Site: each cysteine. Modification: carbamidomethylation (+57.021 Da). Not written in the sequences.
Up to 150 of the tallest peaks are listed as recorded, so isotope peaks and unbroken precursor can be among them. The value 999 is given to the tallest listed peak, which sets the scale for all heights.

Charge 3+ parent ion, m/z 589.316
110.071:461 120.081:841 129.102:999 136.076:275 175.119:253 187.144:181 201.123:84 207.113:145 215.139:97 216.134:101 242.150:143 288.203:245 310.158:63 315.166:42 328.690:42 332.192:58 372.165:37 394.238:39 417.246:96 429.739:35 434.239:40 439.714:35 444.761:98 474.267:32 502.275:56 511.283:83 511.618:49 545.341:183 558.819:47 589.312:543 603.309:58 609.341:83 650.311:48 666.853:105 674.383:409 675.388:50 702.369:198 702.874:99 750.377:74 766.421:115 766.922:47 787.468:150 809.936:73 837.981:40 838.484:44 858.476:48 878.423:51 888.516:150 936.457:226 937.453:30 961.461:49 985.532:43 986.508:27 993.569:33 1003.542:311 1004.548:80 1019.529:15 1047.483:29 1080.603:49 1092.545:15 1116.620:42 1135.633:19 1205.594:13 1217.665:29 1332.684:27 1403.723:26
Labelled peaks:
- imm. F, 120.08
- y1, 175.12
- int(TI-CO), 187.14
- a2, 207.11
- int(TI), 215.14
- int(SK), 216.13
- y2, 288.20
- int(KAD), 315.17
- y5-H2O++, 328.69
- y6++, 394.24
- y3, 417.25
- b4, 434.24
- b8++, 439.71
- y7++, 444.76
- y8++, 502.28
- y13+++, 511.28
- y13+++ iso1, 511.62
- y4, 545.34
- y9++, 558.82
- prec+++, 589.31
- y10++, 609.34
- b6, 650.31
- y11++, 666.85
- y5, 674.38
- y5 iso1, 675.39
- y12++, 702.37
- y12++ iso1, 702.87
- y13++, 766.42
- y13++ iso1, 766.92
- y6, 787.47
- y14++, 809.94
- b8, 878.42
- y7, 888.52
- b9-H2O, 961.46
- y8-H2O, 985.53
- y8-NH3, 986.51
- y8, 1003.54
- y8 iso1, 1004.55
- y9, 1116.62
- y10, 1217.67
Proposed sequence: FSKADTIDTIEKEIR (99%)
Modifications: none
Elemental formula: C77H128N20O27
Intensity explained: 65%
Cleavages seen: 14 of 14
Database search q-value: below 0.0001
Taxon: Homo sapiens
Precursor neutral mass: 1764.926 Da
Order taken from the database: none

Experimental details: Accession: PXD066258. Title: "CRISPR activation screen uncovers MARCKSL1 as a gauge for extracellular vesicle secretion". The sample is from Homo sapiens. Proteolytic enzyme: trypsin. The fragmentation method was HCD.